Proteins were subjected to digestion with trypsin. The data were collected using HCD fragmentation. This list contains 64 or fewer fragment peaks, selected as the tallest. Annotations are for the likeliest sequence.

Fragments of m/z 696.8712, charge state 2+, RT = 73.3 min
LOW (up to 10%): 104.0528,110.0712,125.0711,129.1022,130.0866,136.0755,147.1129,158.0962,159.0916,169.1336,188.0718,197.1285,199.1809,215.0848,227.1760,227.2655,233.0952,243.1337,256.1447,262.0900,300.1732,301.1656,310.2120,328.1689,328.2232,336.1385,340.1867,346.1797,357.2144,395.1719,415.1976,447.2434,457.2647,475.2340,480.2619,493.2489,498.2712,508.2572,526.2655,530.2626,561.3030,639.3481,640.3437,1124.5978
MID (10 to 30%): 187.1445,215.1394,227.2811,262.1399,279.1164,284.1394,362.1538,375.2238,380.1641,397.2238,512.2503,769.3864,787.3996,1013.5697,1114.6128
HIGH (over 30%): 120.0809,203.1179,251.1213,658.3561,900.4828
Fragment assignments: y1 +K = 147.1129 | y2 +D = 262.1399 | y3 +L = 375.2238 | y4 +W = 561.3030 | y5 +P = 658.3561 | y6 +E = 787.3996 | y7 +L = 900.4828 | y8 +L = 1013.5697 | y9 +T = 1114.6128 | b2 +FM = 279.1164 | b3 +T = 380.1641 | b4 +L = 493.2489 | y1-H2O = 129.1022 | y1-NH3 = 130.0866 | y3-H2O = 357.2144 | y5-H2O = 640.3437 | y6-H2O = 769.3864 | b3-H2O = 362.1538 | b4-H2O = 475.2340 | a2 = 251.1213 | int. TL-CO = 187.1445 | int. TL-H2O = 197.1285 | int. LL-CO = 199.1809 | int. MT-H2O = 215.0848 | int. TL = 215.1394 | int. LL = 227.1760 | int. MT = 233.0952 | int. LE = 243.1337 | int. PW-CO = 256.1447 | int. PW = 284.1394 | int. WL = 300.1732 | int. TLL-H2O = 310.2120 | int. MTL-H2O = 328.1689 | int. TLL = 328.2232 | int. LEP = 340.1867 | int. MTL = 346.1797 | int. PWL = 397.2238 | int. WLD = 415.1976 | int. TLLE = 457.2647 | int. PWLD = 512.2503 | int. LEPW = 526.2655 | Imm-M = 104.0528 | Imm-F = 120.0809 | Imm-W = 159.0916
Leading candidate: FMTLLEPWLDK (90%)
Elemental formula: C67H101N13O17S | Precursor error: +8.6 ppm | Backbone bonds with an ion: 9 of 10 | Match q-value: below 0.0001 | Neutral mass: 1391.728 Da